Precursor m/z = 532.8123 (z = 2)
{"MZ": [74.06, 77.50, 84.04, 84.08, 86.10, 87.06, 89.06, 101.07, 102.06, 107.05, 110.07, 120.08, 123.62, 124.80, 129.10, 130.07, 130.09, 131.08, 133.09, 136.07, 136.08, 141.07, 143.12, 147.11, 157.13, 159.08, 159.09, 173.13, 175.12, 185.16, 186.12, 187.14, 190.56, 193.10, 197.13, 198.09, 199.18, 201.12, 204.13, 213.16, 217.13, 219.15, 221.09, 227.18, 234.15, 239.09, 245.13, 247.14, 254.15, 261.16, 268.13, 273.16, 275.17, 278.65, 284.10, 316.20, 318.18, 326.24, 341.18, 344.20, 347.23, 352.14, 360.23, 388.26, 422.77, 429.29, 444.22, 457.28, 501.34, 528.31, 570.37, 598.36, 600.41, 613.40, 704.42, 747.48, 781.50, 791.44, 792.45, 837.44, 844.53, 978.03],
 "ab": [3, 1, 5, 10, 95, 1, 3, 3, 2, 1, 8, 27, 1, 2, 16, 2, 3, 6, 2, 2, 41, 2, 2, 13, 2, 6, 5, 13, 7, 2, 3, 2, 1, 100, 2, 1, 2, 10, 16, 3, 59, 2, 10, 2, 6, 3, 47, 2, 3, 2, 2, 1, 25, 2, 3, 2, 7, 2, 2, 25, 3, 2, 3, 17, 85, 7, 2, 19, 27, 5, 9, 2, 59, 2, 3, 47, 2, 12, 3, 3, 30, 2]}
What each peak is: y1 = 147.11; y2 = 204.13; y3 = 275.17; y4 = 388.26; y5 = 501.34; y6 = 600.41; y7 = 747.48; y8 = 844.53; y8++ = 422.77; b2 = 221.09; y1-H2O = 129.10; y1-NH3 = 130.09; y2-H2O = 186.12; a2 = 193.10; VI-CO internal = 185.16; II-CO internal = 199.18; VI internal = 213.16; PF-CO internal = 217.13; FV-CO internal = 219.15; II internal = 227.18; PF internal = 245.13; FV internal = 247.14; VII internal = 326.24; PFV internal = 344.20; FVI internal = 360.23; PFVI internal = 457.28; PFVII internal = 570.37; imm K-NH3 = 84.08; imm L/I = 86.10; imm F = 120.08; imm Y = 136.08
Top hit: GYPFVIIAGK
Assignment confidence: high
Modified residues: none
Calculated mass: 1063.6066 Da
Organism: Homo sapiens
Measured neutral mass: 1063.610 Da
Order not shown by the fragments: G1-Y2

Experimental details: Taxon: Homo sapiens. Recorded for this sample: run type: fraction series; strain: Hep3B; material: cells; health: hepatocellular carcinoma; method: Q Exactive, data-dependent LC-MS/MS; fraction: fraction 15. How were the ions fragmented? By HCD.